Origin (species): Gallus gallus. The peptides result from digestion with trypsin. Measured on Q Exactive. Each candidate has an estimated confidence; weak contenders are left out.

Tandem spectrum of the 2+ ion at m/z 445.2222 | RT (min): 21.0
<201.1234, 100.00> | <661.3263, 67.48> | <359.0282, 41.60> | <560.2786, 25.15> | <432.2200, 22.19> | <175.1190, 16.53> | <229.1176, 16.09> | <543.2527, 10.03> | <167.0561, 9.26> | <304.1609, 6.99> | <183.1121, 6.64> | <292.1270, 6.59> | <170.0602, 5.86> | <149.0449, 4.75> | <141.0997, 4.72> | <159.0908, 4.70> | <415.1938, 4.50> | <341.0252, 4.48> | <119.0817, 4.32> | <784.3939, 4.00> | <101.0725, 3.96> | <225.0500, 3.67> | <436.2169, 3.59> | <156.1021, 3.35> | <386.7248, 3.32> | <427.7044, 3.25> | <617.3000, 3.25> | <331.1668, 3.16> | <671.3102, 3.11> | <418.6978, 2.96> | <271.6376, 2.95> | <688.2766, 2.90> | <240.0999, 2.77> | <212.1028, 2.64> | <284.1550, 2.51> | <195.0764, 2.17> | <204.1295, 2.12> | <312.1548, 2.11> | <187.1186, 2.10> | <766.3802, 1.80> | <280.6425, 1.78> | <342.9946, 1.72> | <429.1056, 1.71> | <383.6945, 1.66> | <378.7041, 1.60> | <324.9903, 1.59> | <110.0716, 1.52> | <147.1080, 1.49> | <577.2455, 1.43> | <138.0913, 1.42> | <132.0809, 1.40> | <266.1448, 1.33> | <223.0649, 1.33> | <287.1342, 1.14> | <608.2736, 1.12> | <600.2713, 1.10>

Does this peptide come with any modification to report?
No, none to report.

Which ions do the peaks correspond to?
201.12 is a2; 661.33 is y5; 560.28 is y4; 432.22 is y3; 175.12 is y1; 229.12 is b2; 543.25 is y4-NH3; 304.16 is y2; 415.19 is y3-NH3; 101.07 is imm Q; 436.22 is precursor-H2O 2+; 331.17 is y5 2+; 271.64 is y4-H2O 2+; 312.15 is b3-H2O; 280.64 is y4 2+; 378.70 is y6-H2O 2+; 287.13 is y2-NH3

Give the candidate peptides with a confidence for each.
DLTQQER
Assignment confidence: very high

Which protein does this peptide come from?
Ovotransferrin (P02789), residues 44 to 50; it is shared, with other genes numbering 2.

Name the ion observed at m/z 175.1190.
Assignment for m/z 175.1190: y1, i.e. the last residue (R), charge 1+.